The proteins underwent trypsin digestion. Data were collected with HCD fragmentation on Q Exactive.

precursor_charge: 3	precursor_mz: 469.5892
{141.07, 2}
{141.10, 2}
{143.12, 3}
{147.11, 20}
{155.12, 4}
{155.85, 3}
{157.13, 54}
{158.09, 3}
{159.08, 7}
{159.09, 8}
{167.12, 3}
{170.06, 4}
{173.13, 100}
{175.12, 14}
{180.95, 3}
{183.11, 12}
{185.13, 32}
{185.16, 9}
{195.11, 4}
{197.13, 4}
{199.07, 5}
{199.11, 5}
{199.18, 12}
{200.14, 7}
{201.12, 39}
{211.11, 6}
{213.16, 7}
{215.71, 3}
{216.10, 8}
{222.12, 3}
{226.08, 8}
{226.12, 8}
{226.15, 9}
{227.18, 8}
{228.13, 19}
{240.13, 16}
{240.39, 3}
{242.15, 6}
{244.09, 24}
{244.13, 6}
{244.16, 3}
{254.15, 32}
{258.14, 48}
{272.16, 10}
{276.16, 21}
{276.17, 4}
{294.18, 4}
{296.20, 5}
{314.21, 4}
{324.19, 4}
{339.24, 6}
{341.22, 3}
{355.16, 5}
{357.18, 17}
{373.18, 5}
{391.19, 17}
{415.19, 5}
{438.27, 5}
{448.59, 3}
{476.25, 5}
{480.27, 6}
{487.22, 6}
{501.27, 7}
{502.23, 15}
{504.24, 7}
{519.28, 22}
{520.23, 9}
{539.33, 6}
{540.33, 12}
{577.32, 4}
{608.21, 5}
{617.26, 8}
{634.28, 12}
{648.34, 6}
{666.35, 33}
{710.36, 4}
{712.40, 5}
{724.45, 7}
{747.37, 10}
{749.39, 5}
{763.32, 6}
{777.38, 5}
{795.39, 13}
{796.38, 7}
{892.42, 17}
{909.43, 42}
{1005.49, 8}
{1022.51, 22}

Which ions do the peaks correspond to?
{"internal-SL-CO": 173.13, "a2": 157.13, "y2-H2O": 258.14, "y7": 909.43, "internal-SL": 201.12, "y5": 666.35, "b3-H2O": 254.15, "b2": 185.13, "internal-NE": 244.09, "y4": 519.28, "y8": 1022.51, "y2": 276.16, "y1": 147.11, "internal-LN": 228.13, "internal-LNE": 357.18, "internal-FKD": 391.19, "y6": 795.39, "internal-LL-CO": 199.18, "internal-SL-H2O": 183.11, "b3": 272.16, "internal-NE-H2O": 226.08, "y8-NH3": 1005.49, "internal-LL": 227.18, "internal-NE-CO": 216.10, "internal-LNEF": 504.24, "internal-LN-CO": 200.14, "internal-AS": 159.08, "y4-H2O": 501.27, "y5-H2O": 648.34, "internal-KD": 244.13, "y6-H2O": 777.38, "internal-SLL-H2O": 296.20, "y3-H2O": 373.18, "internal-SLL": 314.21, "internal-LLN": 341.22, "b2-H2O": 167.12, "a3": 244.16, "internal-AS-H2O": 141.07}

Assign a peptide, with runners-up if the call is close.
#1 LASLLNEFKDEK - high, 99%